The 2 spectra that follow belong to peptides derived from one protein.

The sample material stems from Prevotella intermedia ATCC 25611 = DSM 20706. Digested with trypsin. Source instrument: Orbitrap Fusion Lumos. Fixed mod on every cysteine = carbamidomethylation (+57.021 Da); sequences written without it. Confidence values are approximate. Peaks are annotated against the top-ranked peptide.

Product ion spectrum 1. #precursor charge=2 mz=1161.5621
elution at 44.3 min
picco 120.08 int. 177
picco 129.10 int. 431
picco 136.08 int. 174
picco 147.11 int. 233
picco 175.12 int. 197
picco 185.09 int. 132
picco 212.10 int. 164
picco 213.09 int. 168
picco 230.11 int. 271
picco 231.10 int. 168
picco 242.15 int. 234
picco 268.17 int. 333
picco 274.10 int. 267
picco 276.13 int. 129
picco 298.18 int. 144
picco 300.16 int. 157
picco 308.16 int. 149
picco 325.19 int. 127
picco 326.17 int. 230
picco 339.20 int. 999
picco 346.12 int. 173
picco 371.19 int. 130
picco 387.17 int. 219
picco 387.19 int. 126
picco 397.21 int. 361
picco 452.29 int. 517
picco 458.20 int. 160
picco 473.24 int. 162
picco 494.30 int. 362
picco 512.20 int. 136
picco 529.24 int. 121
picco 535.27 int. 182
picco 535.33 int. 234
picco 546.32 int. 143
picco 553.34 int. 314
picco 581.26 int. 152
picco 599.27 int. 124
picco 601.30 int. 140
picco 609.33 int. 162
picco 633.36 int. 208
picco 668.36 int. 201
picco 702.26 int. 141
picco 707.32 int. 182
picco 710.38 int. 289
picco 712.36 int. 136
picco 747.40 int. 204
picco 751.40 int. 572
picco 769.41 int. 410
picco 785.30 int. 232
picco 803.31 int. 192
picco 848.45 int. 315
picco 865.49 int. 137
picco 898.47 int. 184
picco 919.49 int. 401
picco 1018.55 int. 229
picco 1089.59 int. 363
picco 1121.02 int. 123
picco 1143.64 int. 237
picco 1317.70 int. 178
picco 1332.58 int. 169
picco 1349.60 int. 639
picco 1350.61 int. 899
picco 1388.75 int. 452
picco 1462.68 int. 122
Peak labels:
y_14 1388.75
y_9 919.49
y_11 1089.59
y_8 848.45
b_3 274.10
int AVA 242.15
y_10 1018.55
int NSGQ 387.17
y_6 633.36
y_7 747.40
b_8-18 803.31
y_13 1317.70
int TED 346.12
int IAD 300.16
y_5 546.32
b_7-18 702.26
int ADIA 371.19
Candidate peptides:
1. SGETEDTTIADIAVATNSGQIKT | probable

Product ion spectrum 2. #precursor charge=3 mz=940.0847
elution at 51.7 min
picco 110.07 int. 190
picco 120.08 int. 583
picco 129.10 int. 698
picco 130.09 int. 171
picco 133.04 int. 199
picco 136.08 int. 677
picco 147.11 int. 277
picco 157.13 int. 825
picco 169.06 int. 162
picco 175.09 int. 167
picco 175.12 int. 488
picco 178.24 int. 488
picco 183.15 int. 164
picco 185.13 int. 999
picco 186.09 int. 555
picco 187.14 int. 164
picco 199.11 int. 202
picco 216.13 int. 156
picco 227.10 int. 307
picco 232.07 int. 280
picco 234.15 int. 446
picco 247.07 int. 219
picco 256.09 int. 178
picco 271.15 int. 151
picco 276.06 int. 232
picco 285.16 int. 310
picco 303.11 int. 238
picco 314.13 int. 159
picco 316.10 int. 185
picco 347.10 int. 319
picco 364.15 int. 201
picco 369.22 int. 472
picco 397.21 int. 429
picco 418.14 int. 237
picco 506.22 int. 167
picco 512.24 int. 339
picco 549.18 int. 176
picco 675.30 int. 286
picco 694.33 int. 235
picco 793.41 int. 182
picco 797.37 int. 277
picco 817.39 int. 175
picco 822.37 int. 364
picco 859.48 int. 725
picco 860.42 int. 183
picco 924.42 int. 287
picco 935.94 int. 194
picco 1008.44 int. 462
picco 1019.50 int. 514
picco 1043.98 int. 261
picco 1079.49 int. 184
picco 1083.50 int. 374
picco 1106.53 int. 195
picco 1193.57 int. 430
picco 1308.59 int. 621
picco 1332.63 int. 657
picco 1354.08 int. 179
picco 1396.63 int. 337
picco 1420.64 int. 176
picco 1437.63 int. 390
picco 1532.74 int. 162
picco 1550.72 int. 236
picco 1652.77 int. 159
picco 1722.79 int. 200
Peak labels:
b_2 185.13
a_2 157.13
y_1-18 129.10
imm(Y) 136.08
y_10 1308.59
imm(F) 120.08
y_7 1008.44
y_2 234.15
y_9 1193.57
y_3 397.21
y_11 1437.63
y_6 822.37
y_4 512.24
int DCA 347.10
y_5 675.30
int CA 232.07
y_1 147.11
int CAA 303.11
int DCAA 418.14
y_12 1550.72
int DC 276.06
int MD 247.07
y_3^2+ 199.11
int SEF 364.15
y_14 1722.79
imm(C(cam)) 133.04
y_1-17 130.09
y_2-18 216.13
Candidate peptides:
1. IAMDCAASEFATLEN[+0.9840]GKWFYDYSK | secure

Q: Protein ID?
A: Enolase (eno, A0A2A6EF08).

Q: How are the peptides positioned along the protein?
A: IAMDCAASEFATLENGKWFYDYSK (238-261), SGETEDTTIADIAVATNSGQIKT (379-401).

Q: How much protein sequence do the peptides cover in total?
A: That is 47 of 435 residues, so 11%.